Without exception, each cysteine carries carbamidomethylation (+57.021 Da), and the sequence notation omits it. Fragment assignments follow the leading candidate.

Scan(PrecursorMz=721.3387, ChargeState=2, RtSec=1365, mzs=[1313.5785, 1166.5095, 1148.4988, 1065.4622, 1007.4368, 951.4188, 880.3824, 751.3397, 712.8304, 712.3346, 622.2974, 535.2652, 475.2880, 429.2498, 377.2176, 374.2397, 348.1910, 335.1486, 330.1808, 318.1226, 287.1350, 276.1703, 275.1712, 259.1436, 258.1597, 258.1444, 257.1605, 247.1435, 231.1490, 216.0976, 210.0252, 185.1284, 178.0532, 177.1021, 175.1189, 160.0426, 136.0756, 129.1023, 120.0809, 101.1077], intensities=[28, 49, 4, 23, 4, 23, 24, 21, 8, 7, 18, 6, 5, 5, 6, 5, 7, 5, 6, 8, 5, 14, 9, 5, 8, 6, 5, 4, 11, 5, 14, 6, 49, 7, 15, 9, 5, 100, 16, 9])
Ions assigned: y1 at 175.1189 | y2 at 335.1486 | y4 at 535.2652 | y5 at 622.2974 | y6 at 751.3397 | y7 at 880.3824 | y8 at 951.4188 | y9 at 1065.4622 | y10 at 1166.5095 | y11 at 1313.5785 | b2 at 276.1703 | b3 at 377.2176 | y2-17 at 318.1226 | y10-18 at 1148.4988 | b2-18 at 258.1597 | b2-17 at 259.1436 | a1 at 101.1077 | precursor-18^2 at 712.3346 | precursor-17^2 at 712.8304 | int TN at 216.0976 | int TNA at 287.1350 | imm F at 120.0809
Assignment: KFTNAEESSICR [almost certain]
Molecular formula: C59H96N18O22S
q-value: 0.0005
Precursor neutral mass: 1440.663 Da
Order not fixed by the main ion series: S9-I10

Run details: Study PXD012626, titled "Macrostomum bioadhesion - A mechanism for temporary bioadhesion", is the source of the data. Species of origin: Macrostomum lignano. Recorded for this sample: strain: DV1; material: adhesive footprints. Proteins were cut into peptides with trypsin. Spectra were acquired by HCD fragmentation; the instrument was Q Exactive.